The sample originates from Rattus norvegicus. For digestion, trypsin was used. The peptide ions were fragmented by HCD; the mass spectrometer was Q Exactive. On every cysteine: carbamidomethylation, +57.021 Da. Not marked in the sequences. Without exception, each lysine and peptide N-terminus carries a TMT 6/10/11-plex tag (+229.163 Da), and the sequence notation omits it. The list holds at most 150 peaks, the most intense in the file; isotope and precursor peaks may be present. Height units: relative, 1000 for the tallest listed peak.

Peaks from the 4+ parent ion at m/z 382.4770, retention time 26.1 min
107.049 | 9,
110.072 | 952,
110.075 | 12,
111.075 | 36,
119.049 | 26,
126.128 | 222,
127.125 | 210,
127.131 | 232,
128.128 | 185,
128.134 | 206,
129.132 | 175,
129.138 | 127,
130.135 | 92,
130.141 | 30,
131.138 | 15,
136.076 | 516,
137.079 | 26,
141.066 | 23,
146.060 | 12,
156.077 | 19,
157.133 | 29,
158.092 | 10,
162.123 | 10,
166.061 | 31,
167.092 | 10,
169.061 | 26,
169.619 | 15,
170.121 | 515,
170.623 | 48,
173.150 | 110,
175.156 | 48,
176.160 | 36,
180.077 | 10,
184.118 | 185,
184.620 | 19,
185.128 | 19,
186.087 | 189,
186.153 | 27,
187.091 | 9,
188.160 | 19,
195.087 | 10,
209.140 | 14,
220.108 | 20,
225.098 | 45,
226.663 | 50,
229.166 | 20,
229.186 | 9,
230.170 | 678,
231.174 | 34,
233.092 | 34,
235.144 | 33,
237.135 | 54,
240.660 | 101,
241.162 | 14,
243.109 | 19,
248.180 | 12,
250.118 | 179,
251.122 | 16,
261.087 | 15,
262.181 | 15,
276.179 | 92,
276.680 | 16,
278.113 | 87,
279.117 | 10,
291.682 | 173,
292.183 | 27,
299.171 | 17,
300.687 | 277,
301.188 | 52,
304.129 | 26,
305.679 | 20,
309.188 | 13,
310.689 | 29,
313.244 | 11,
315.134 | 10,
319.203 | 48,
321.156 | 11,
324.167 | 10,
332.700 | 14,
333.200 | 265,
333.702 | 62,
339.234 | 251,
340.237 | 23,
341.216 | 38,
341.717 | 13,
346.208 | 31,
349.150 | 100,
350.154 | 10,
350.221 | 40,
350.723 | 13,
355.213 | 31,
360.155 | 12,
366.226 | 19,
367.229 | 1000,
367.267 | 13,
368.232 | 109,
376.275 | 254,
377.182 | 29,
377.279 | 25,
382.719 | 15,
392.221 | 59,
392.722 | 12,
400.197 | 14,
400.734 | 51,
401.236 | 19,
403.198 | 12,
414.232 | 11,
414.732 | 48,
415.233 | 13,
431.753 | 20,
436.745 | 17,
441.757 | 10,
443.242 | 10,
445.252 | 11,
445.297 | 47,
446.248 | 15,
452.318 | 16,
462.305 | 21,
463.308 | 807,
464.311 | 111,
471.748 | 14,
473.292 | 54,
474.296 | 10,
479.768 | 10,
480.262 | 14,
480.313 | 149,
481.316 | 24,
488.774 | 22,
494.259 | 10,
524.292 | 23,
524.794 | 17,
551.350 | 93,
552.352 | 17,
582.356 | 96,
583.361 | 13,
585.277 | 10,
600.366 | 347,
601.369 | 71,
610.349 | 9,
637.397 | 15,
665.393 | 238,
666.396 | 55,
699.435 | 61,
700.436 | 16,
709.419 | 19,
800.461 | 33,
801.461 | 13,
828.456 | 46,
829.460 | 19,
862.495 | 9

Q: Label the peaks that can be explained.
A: 376.275 y_1 +K; 463.308 y_2 +S; 600.366 y_3 +H; 300.687 y_3²⁺; 699.435 y_4 +V; 350.221 y_4²⁺; 862.495 y_5 +Y; 431.753 y_5²⁺; 488.774 y_6²⁺ +N; 524.292 y_7²⁺ +A; 367.229 b_1 +H; 184.118 b_1²⁺; 480.313 b_2 +L; 240.660 b_2²⁺; 551.350 b_3 +A; 276.179 b_3²⁺; 665.393 b_4 +N; 333.200 b_4²⁺; 828.456 b_5 +Y; 414.732 b_5²⁺; 445.297 y_2-H2O; 582.356 y_3-H2O; 291.682 y_3-H2O²⁺; 341.216 y_4-H2O²⁺; 479.768 y_6-H2O²⁺; 480.262 y_6-NH3²⁺; 462.305 b_2-H2O; 339.234 a_1; 452.318 a_2; 637.397 a_4; 800.461 a_5; 157.133 int LA-CO; 158.092 int AN-CO; 185.128 int LA; 186.087 int AN; 209.140 int VH-CO; 225.098 int HS; 237.135 int VH; 250.118 int NY-CO; 278.113 int NY; 299.171 int LAN; 324.167 int VHS; 349.150 int ANY; 377.182 int NYV; 400.197 int YVH; 110.072 immonium H; 136.076 immonium Y; 230.170 tag ion; 126.128 reporter ion; 127.125 reporter ion; 127.131 reporter ion; 128.128 reporter ion; 128.134 reporter ion; 129.132 reporter ion; 129.138 reporter ion; 130.135 reporter ion; 130.141 reporter ion; 131.138 reporter ion; 111.075 immonium H isotope; 137.079 immonium Y isotope; 184.620 b_1²⁺ isotope; 187.091 int AN isotope; 231.174 tag ion isotope; 241.162 b_2²⁺ isotope; 251.122 int NY-CO isotope; 276.680 b_3²⁺ isotope; 279.117 int NY isotope; 292.183 y_3-H2O²⁺ isotope; 301.188 y_3²⁺ isotope; 333.702 b_4²⁺ isotope; 340.237 a_1 isotope; 341.717 y_4-H2O²⁺ isotope; 350.154 int ANY isotope; 350.723 y_4²⁺ isotope; 368.232 b_1 isotope; 377.279 y_1 isotope; 415.233 b_5²⁺ isotope; 464.311 y_2 isotope; 481.316 b_2 isotope; 524.794 y_7²⁺ isotope; 552.352 b_3 isotope; 583.361 y_3-H2O isotope; 601.369 y_3 isotope; 666.396 b_4 isotope; 700.436 y_4 isotope; 801.461 a_5 isotope; 829.460 b_5 isotope

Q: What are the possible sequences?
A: HLANYVHSK (0.99)

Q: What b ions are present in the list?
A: b1, b2, b3, b4 and b5.

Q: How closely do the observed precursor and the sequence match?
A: The calculated m/z is 382.4765, so the error is +1.2 ppm.

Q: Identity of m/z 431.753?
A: The peak at m/z 431.753 is the ion y_5²⁺, which here means the last 5 residues (YVHSK), charge 2+.

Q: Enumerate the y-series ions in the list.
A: y1, y2, y3, y4, y5, y6 and y7.